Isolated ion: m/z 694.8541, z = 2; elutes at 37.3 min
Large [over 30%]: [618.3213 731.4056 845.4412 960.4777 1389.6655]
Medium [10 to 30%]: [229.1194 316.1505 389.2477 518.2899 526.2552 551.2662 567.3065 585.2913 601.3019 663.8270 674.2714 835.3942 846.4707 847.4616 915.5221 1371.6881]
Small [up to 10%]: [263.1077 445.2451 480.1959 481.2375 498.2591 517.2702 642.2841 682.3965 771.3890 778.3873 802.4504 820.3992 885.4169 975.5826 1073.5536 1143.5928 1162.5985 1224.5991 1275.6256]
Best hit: IDSLDNITNDLR (high)
Elemental formula: C57H97N17O23
Calculated monoisotopic mass: 1387.6943 Da
Mass error: -0.5 ppm
Share of listed intensity explained: 50%
Backbone bonds with an ion: 8 of 11
Protein: TonB-dependent receptor (CCNA_03248, A0A0H3CB68)
Taxon: Caulobacter vibrioides
Residues the ladder does not order: N9-R12
Fragment matches:
618.3213,y5
960.4777,y8
845.4412,y7
731.4056,y6
316.1505,b3
526.2552,b5-H2O
229.1194,b2
601.3019,y5-NH3
771.3890,b7
517.2702,y4
1073.5536,y9
1275.6256,y11

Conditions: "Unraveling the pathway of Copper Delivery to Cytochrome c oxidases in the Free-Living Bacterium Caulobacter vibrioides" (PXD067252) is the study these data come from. Sample origin: Caulobacter vibrioides NA1000. Sample conditions: strain: NA1000; material: whole cells. The peptides result from digestion with trypsin. Instrument: timsTOF Pro.